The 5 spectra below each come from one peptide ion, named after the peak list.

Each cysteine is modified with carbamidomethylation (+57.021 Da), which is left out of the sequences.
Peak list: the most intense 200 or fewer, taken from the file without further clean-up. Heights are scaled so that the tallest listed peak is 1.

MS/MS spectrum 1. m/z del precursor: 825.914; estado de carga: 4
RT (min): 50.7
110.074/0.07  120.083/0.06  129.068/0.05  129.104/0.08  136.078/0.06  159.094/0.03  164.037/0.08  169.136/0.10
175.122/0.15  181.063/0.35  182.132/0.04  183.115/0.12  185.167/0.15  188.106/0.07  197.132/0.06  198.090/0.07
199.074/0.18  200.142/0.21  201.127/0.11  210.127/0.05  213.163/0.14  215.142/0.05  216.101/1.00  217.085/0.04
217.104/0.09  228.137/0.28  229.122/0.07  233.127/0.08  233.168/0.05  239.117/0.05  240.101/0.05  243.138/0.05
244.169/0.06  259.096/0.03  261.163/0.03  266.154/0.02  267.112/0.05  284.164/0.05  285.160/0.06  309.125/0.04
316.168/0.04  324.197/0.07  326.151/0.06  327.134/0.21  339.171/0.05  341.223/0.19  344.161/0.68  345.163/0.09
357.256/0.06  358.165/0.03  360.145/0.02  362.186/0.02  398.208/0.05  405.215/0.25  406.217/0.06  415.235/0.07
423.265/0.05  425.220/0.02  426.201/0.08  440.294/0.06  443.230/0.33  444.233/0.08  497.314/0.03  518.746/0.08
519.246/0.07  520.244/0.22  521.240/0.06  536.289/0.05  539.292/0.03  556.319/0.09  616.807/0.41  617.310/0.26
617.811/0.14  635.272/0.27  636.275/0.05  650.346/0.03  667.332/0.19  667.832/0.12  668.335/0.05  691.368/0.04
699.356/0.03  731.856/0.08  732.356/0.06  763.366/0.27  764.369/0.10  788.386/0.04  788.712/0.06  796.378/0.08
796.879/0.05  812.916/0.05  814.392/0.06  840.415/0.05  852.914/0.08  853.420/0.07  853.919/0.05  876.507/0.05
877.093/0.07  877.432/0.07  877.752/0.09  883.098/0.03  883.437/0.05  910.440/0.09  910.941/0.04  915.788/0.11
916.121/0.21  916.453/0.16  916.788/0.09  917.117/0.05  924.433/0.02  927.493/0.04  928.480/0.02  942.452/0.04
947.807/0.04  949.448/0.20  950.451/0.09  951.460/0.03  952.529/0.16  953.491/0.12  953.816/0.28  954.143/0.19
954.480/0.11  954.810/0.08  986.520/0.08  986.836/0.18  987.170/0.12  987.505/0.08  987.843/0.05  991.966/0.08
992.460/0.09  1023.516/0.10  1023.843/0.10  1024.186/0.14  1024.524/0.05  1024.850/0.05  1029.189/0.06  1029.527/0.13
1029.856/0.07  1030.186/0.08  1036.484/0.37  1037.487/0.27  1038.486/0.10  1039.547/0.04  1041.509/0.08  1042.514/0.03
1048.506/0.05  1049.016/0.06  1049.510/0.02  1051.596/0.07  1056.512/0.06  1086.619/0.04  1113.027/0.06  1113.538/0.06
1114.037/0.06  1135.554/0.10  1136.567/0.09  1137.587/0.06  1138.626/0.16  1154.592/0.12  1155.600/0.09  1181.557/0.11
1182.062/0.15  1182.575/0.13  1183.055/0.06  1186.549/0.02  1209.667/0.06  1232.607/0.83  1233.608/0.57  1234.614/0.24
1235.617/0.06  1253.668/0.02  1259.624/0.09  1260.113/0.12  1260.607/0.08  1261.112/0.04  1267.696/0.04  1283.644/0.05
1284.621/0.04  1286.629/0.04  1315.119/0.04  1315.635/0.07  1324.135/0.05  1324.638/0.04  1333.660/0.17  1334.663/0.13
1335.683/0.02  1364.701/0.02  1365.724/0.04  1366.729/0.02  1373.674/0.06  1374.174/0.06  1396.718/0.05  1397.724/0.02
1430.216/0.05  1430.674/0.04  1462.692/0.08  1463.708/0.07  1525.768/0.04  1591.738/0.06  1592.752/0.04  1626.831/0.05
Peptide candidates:
- SQQVIVQGVHELYDLEETPVSWKDDTER (99%)
Interpreted peaks:
ion	m/z
y1 +R	175.122
y3 +TE	405.215
y4 +D	520.244
y5 +D	635.272
y6 +K	763.366
y7 +W	949.448
y8 +S	1036.484
y8(2+)	518.746
y9 +V	1135.554
y10 +P	1232.607
y10(2+)	616.807
y11 +T	1333.660
y11(2+)	667.332
y12 +E	1462.692
y12(2+)	731.856
y13 +E	1591.738
y13(2+)	796.378
y14(2+) +L	852.914
y15(2+) +D	910.440
y16(2+) +Y	991.966
y17(2+) +L	1048.506
y18(2+) +E	1113.027
y19(2+) +H	1181.557
y23(3+)	915.788
y26(3+) +QVI	1029.189
b2 +SQ	216.101
b3 +Q	344.161
b4 +V	443.230
b5 +I	556.319
y22-NH3(2+)	1315.119
b2-H2O	198.090
b2-NH3	199.074
b3-H2O	326.151
b3-NH3	327.134
b4-H2O	425.220
b4-NH3	426.201
b5-NH3	539.292
a2	188.106
a3	316.168
a4	415.235
internal-PV-CO	169.136
internal-VI-CO	185.167
internal-PV	197.132
internal-QV-CO	200.142
internal-DL-CO	201.127
internal-VI	213.163
internal-EL-CO	215.142
internal-DT	217.085
internal-QV	228.137
internal-DL	229.122
internal-HE-CO	239.117
internal-EL	243.138
internal-EE	259.096
internal-PVS-H2O	266.154
internal-HE	267.112
internal-PVS	284.164
internal-VQG	285.160
internal-QVI	341.223
internal-DLE	358.165
internal-EET	360.145
internal-QVIV	440.294
imm H	110.074
imm Y	136.078
imm W	159.094
b2 isotope	217.104
b3 isotope	345.163
y3 isotope	406.217
b4 isotope	444.233
y8(2+) isotope	519.246
y10(2+) isotope	617.310
y10(2+) 2nd isotope	617.811
y5 isotope	636.275
y11(2+) isotope	667.832
y11(2+) 2nd isotope	668.335
y12(2+) isotope	732.356
y6 isotope	764.369
y13(2+) isotope	796.879
y14(2+) isotope	853.420
y14(2+) 2nd isotope	853.919
y15(2+) isotope	910.941
y23(3+) isotope	916.121
y23(3+) 2nd isotope	916.453
y23(3+) 3rd isotope	916.788
y7 isotope	950.451
y7 2nd isotope	951.460
y16(2+) isotope	992.460
y26(3+) isotope	1029.527
y26(3+) 2nd isotope	1029.856
y26(3+) 3rd isotope	1030.186
y8 isotope	1037.487
y8 2nd isotope	1038.486
y17(2+) isotope	1049.016
y17(2+) 2nd isotope	1049.510
y18(2+) isotope	1113.538
y18(2+) 2nd isotope	1114.037
y9 isotope	1136.567
y19(2+) isotope	1182.062
y10 isotope	1233.608
y10 2nd isotope	1234.614
y10 3rd isotope	1235.617
y11 isotope	1334.663
y12 isotope	1463.708
y13 isotope	1592.752

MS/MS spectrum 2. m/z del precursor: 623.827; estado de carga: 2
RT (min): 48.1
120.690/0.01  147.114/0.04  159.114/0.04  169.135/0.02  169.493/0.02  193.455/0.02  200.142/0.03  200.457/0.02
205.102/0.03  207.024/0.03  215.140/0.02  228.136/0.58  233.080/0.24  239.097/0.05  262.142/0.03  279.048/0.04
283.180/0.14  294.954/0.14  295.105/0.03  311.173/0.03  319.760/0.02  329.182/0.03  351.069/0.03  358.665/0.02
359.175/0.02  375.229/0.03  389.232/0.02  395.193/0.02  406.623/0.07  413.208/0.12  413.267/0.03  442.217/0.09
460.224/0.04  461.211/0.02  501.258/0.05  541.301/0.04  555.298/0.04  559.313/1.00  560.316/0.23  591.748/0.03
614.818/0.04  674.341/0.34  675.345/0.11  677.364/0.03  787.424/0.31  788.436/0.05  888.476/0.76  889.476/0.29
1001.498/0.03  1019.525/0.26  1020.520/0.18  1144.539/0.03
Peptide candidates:
- GGLMTIDPSLDK (99%)
Interpreted peaks:
ion	m/z
y1 +K	147.114
y2 +D	262.142
y3 +L	375.229
y5 +PS	559.313
y6 +D	674.341
y7 +I	787.424
y8 +T	888.476
y9 +M	1019.525
b3 +GGL	228.136
b4 +M	359.175
b5 +T	460.224
y5-H2O	541.301
y9-H2O	1001.498
y9-H2O(2+)	501.258
b5-H2O	442.217
b6-H2O	555.298
a3	200.142
prec-H2O(2+)	614.818
internal-TI	215.140
internal-IDPS	413.208
internal-MTID	461.211
y5 isotope	560.316
y6 isotope	675.345
y8 isotope	889.476
y9 isotope	1020.520

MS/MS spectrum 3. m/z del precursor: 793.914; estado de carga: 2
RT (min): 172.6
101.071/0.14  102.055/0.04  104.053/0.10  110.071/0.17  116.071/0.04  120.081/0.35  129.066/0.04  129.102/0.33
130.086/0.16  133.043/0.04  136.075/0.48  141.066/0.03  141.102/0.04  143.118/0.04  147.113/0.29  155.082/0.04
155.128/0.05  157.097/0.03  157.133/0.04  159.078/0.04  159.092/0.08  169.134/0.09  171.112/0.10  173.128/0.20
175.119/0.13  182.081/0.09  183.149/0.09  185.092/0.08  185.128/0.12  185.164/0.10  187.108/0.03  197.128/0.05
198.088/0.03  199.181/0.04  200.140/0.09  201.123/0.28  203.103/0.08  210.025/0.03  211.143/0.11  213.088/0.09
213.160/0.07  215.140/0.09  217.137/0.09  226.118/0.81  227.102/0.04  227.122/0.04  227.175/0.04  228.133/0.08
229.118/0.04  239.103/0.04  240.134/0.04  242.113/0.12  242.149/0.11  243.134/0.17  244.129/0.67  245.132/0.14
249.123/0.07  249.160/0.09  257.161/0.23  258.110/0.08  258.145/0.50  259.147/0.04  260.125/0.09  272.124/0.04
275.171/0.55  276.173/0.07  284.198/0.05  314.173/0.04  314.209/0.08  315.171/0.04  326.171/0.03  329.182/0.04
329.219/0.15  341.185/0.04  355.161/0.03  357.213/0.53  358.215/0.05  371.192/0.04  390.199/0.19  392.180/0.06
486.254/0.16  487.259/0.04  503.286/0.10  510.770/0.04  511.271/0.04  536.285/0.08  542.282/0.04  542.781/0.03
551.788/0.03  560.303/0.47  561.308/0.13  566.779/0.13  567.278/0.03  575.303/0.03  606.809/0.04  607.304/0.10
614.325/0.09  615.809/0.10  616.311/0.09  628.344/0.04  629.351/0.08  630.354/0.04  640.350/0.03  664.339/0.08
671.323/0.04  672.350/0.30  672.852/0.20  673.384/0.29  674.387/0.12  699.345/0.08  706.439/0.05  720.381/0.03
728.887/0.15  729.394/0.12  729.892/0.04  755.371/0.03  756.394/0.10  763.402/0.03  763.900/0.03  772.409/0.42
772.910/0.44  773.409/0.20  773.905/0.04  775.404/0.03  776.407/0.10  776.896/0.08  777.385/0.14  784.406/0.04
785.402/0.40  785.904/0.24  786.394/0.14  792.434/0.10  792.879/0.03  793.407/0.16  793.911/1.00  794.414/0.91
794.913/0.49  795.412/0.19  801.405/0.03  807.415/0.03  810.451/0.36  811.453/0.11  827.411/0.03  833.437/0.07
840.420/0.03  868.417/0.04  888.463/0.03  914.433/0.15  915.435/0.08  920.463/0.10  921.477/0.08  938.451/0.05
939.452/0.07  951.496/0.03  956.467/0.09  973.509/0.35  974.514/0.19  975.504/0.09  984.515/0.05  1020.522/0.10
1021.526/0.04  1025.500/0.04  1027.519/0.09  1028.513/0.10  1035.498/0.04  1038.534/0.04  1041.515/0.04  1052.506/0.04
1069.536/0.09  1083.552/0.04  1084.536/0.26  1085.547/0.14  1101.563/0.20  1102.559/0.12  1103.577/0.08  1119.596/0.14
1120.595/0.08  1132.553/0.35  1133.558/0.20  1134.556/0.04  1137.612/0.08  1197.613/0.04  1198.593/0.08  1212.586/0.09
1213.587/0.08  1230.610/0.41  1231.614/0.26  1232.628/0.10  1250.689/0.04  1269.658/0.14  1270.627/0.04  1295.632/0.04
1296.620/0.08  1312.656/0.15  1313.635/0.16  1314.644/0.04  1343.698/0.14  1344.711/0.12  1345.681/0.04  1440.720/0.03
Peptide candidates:
- (+43.01)-SLLEQYHLGLDQK (99%)
Interpreted peaks:
ion	m/z
y1 +K	147.113
y2 +Q	275.171
y3 +D	390.199
y4 +L	503.286
y5 +G	560.303
y6 +L	673.384
y7 +H	810.451
y8 +Y	973.509
y9 +Q	1101.563
y10 +E	1230.610
y10(2+)	615.809
y11 +L	1343.698
y11(2+)	672.350
y12(2+) +L	728.887
b2 +(+43.01)-SL	244.129
b3 +L	357.213
b4 +E	486.254
b6 +QY	777.385
b7 +H	914.433
b8 +L	1027.519
b9 +G	1084.536
b10 +L	1197.613
b11 +D	1312.656
b12 +Q	1440.720
y1-H2O	129.102
y1-NH3	130.086
y2-H2O	257.161
y2-NH3	258.145
y8-NH3	956.467
y9-H2O	1083.552
y10-H2O	1212.586
y10-H2O(2+)	606.809
y10-NH3(2+)	607.304
y12-NH3(2+)	720.381
b2-H2O	226.118
b11-NH3	1295.632
a3	329.219
prec-NH3(2+)	785.402
prec(2+)	793.911
internal-LG-CO	143.118
internal-LG	171.112
internal-LL-CO	199.181
internal-LD-CO	201.123
internal-LE-CO	215.140
internal-LL	227.175
internal-LD	229.118
internal-LE	243.134
internal-EQ	258.110
internal-LGL	284.198
internal-LEQ	371.192
imm Q	101.071
imm E	102.055
imm H	110.071
imm Y	136.075
b2-H2O isotope	227.122
b2 isotope	245.132
y2-NH3 isotope	259.147
y2 isotope	276.173
b3 isotope	358.215
b4 isotope	487.259
y5 isotope	561.308
y10(2+) isotope	616.311
y11(2+) isotope	672.852
y6 isotope	674.387
y12(2+) isotope	729.394
y12(2+) 2nd isotope	729.892
prec-NH3(2+) isotope	785.904
prec(2+) isotope	794.414
prec(2+) 2nd isotope	794.913
prec(2+) 3rd isotope	795.412
y7 isotope	811.453
b7 isotope	915.435
y8 isotope	974.514
b8 isotope	1028.513
b9 isotope	1085.547
y9 isotope	1102.559
y10-H2O isotope	1213.587
y10 isotope	1231.614
y10 2nd isotope	1232.628
y11 isotope	1344.711

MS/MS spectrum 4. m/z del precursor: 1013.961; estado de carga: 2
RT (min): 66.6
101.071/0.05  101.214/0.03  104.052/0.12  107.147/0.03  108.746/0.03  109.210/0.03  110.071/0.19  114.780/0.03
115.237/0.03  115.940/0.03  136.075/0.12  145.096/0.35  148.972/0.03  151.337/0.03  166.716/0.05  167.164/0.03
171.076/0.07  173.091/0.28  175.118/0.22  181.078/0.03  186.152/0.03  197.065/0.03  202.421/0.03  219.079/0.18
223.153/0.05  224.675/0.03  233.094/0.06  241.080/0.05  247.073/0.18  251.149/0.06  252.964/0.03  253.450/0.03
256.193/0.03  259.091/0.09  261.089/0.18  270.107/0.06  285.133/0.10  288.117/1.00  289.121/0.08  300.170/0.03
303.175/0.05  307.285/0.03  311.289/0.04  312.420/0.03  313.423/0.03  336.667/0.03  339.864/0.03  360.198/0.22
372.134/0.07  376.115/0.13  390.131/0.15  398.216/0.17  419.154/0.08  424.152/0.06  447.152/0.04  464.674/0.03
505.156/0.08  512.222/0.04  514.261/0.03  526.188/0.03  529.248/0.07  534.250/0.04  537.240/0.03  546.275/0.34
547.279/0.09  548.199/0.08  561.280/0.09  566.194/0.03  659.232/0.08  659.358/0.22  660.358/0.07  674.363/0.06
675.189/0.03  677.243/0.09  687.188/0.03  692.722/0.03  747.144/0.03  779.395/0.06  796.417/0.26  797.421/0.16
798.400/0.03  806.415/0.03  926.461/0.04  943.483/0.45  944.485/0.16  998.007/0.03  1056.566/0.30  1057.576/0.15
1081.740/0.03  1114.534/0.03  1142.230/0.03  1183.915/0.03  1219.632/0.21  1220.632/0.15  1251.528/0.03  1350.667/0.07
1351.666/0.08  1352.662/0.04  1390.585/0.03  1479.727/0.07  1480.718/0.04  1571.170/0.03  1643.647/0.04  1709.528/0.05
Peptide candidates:
- TADMEEMYLFHIWGQR (99%)
Interpreted peaks:
ion	m/z
y1 +R	175.118
y2 +Q	303.175
y3 +G	360.198
y4 +W	546.275
y5 +I	659.358
y6 +H	796.417
y7 +F	943.483
y8 +L	1056.566
y9 +Y	1219.632
y10 +M	1350.667
b2 +TA	173.091
b3 +D	288.117
b4 +M	419.154
b5 +E	548.199
b6 +E	677.243
y4-NH3	529.248
y6-NH3	779.395
y7-NH3	926.461
b3-H2O	270.107
b6-H2O	659.232
a2	145.096
internal-DM-CO	219.079
internal-HI-CO	223.153
internal-ME-CO	233.094
internal-EE-H2O	241.080
internal-DM	247.073
internal-HI	251.149
internal-EE	259.091
internal-ME	261.089
internal-FH	285.133
internal-IW	300.170
internal-DME	376.115
internal-MEE	390.131
internal-LFH	398.216
internal-EMY	424.152
internal-ADME	447.152
internal-DMEE	505.156
internal-YLFH	561.280
imm Q	101.071
imm M	104.052
imm H	110.071
imm Y	136.075
b3 isotope	289.121
y4 isotope	547.279
y5 isotope	660.358
y6 isotope	797.421
y7 isotope	944.485
y8 isotope	1057.576
y9 isotope	1220.632
y10 isotope	1351.666
y10 2nd isotope	1352.662

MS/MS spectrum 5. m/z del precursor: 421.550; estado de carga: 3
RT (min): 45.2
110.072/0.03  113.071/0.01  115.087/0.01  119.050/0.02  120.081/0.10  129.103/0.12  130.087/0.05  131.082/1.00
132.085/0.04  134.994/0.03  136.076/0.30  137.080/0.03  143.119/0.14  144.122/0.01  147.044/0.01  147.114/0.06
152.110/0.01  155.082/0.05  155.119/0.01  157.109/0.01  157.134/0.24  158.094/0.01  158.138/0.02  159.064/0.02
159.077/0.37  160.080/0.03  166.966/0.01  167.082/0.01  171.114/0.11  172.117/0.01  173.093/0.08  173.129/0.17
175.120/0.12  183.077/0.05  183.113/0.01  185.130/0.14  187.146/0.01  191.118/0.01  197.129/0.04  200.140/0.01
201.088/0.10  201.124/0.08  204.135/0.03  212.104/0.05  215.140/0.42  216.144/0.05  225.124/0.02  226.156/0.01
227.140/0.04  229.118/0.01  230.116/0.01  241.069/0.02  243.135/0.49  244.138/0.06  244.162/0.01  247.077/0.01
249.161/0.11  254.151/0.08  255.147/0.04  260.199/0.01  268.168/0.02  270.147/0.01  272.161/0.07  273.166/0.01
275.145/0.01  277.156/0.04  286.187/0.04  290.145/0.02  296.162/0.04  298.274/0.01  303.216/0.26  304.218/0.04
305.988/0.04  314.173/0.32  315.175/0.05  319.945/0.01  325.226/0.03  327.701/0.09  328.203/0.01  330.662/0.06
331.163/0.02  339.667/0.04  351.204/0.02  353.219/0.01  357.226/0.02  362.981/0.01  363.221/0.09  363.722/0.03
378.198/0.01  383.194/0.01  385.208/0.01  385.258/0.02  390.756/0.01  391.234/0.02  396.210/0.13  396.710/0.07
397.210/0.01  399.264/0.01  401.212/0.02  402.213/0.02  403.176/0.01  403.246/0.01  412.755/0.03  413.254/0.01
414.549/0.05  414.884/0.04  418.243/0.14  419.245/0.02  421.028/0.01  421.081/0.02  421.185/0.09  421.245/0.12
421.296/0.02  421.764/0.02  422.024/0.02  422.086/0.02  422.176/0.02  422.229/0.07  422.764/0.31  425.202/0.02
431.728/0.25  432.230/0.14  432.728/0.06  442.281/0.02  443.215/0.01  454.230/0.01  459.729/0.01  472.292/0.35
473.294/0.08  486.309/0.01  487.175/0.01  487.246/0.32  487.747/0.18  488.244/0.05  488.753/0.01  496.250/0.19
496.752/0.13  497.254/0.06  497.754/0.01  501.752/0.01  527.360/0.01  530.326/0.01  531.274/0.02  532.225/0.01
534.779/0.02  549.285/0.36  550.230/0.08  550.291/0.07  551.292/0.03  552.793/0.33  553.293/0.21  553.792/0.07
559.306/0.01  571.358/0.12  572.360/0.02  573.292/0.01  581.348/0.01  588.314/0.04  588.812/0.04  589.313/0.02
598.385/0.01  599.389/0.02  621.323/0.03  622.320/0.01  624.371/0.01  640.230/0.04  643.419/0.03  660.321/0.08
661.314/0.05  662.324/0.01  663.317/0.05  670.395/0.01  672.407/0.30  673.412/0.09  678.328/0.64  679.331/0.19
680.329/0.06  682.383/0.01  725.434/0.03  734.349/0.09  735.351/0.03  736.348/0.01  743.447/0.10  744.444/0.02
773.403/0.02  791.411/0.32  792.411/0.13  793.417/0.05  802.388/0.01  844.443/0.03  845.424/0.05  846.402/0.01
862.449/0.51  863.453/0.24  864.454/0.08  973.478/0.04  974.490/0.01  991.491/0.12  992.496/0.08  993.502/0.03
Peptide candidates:
- SALQ(+0.98)ALEMDRK (90%)
Interpreted peaks:
ion	m/z
y1 +K	147.114
y2 +R	303.216
y2(2+)	152.110
y3 +D	418.243
y4 +M	549.285
y4(2+)	275.145
y5 +E	678.328
y5(2+)	339.667
y6 +L	791.411
y6(2+)	396.210
y7 +A	862.449
y7(2+)	431.728
y8 +Q(+0.98)	991.491
y8(2+)	496.250
y9(2+) +L	552.793
y10(2+) +A	588.314
b2 +SA	159.077
b3 +L	272.161
y1-H2O	129.103
y1-NH3	130.087
y2-NH3	286.187
y3-NH3	401.212
y4-H2O	531.274
y5-H2O	660.321
y5-H2O(2+)	330.662
y6-H2O	773.403
y7-H2O	844.443
y8-H2O	973.478
y8-H2O(2+)	487.246
b3-H2O	254.151
b4-H2O	383.194
b5-H2O	454.230
a2	131.082
internal-AL-CO	157.134
internal-Q(+0.98)A-CO	173.093
internal-AL	185.130
internal-Q(+0.98)A	201.088
internal-LQ(+0.98)-CO	215.140
internal-LQ(+0.98)	243.135
internal-MD	247.077
internal-ALQ(+0.98)	314.173
internal-ALQ(+0.98)A	385.208
internal-MDR	403.176
internal-Q(+0.98)ALE	443.215
internal-EMDR	532.225
a2 isotope	132.085
internal-AL-CO isotope	158.138
b2 isotope	160.080
internal-LQ(+0.98)-CO isotope	216.144
internal-LQ(+0.98) isotope	244.138
b3 isotope	273.166
y2 isotope	304.218
internal-ALQ(+0.98) isotope	315.175
y5-H2O(2+) isotope	331.163
y6(2+) isotope	396.710
y6(2+) 2nd isotope	397.210
y3 isotope	419.245
y7(2+) isotope	432.230
y7(2+) 2nd isotope	432.728
y8-H2O(2+) isotope	487.747
y8(2+) isotope	496.752
y8(2+) 2nd isotope	497.254
y8(2+) 3rd isotope	497.754
y4 isotope	550.291
y4 2nd isotope	551.292
y9(2+) isotope	553.293
y9(2+) 2nd isotope	553.792
y10(2+) isotope	588.812
y10(2+) 2nd isotope	589.313
y5 isotope	679.331
y5 2nd isotope	680.329
y6 isotope	792.411
y6 2nd isotope	793.417
y7 isotope	863.453
y7 2nd isotope	864.454
y8-H2O isotope	974.490
y8 isotope	992.496
y8 2nd isotope	993.502

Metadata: The analysed material came from Homo sapiens. The proteins had been digested by trypsin. Tandem mass spectra were obtained by HCD.